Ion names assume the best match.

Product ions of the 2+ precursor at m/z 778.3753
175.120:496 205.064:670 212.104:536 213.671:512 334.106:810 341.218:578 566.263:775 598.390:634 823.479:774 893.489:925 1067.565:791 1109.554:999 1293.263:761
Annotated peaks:
175.120 → y1 +R
566.263 → y4 +YNN
893.489 → y7 +LTI
1109.554 → y9 +SE
205.064 → b2 +GM[Oxidation]
334.106 → b3 +E
What it could be:
1) GM[Oxidation]ELSELTIYNNR, 99%
Calculated mass: 1554.7348 Da
Precursor mass error: +0.8 ppm
Share of listed intensity explained: 50%
Cleavages seen: 6 of 12
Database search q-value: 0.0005
Protein match: Apyrase (THAPSDRAFT_31247, B8BRC9)
Residues: 60-72
Order not shown by the fragments: G1-M2, S5-E6, L7-I9, Y10-N12

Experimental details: Sample conditions: organism: Thalassiosira pseudonana; strain: CCMP1335; material: whole cells; treatment: cobalt added (no zinc); time: log phase; medium: EDTA-buffered trace metal seawater medium. The peptides come from proteins digested with trypsin. Data were collected on Q Exactive.